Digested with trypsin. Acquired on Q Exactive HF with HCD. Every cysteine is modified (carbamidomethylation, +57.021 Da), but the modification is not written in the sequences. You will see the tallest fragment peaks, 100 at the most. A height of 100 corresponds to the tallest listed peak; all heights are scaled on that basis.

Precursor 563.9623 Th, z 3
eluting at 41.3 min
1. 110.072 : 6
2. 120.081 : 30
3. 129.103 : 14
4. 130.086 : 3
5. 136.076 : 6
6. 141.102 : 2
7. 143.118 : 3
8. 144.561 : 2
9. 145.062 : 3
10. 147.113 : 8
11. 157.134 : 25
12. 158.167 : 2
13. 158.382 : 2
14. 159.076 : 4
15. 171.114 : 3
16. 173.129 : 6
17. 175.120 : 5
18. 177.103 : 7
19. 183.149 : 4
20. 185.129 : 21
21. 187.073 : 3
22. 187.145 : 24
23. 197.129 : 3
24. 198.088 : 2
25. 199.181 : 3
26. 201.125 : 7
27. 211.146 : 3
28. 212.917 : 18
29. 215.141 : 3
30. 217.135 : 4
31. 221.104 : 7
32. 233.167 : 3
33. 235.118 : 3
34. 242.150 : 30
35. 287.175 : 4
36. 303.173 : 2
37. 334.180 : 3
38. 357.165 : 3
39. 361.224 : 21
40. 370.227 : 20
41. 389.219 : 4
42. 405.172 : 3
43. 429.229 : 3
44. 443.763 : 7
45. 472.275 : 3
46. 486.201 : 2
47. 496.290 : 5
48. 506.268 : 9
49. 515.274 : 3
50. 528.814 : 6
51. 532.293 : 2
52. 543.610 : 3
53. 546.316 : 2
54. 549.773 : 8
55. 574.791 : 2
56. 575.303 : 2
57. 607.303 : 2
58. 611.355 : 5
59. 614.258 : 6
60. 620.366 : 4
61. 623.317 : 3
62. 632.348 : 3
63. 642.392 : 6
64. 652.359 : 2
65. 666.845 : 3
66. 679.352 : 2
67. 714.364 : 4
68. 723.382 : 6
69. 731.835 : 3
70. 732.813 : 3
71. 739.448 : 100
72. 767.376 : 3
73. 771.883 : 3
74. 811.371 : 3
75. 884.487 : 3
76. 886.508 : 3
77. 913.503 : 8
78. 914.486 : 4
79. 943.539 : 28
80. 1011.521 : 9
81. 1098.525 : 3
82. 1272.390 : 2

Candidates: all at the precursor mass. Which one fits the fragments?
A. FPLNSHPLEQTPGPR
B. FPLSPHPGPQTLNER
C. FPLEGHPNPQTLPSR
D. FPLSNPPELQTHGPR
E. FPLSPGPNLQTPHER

The answer is B, FPLSPHPGPQTLNER.

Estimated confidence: secure, 99%
Ion assignments: 110.072 immonium H, 120.081 immonium F, 175.120 y1, 217.135 a2, 429.229 y7²⁺, 506.268 y9²⁺, 574.791 y10²⁺, 623.317 y11²⁺, 632.348 y5, 666.845 y12²⁺, 679.352 b6, 714.364 y13-H2O²⁺, 723.382 y13²⁺, 914.486 y8, 1011.521 y9